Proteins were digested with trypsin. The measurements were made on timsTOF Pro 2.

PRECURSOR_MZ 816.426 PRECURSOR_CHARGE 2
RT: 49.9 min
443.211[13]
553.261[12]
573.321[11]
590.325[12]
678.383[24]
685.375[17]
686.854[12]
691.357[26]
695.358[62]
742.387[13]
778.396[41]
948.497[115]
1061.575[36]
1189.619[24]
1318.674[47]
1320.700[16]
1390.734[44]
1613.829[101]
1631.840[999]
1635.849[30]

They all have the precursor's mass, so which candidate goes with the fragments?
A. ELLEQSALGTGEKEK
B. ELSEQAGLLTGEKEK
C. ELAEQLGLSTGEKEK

Answer: C (ELAEQLGLSTGEKEK).

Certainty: 99%
Fragment annotation:
b4	443.211
b5-H2O	553.261
y13-NH3++	686.854
y6	691.357
y13++	695.358
y7	778.396
y9	948.497
y10	1061.575
y11	1189.619
y12	1318.674
prec	1631.840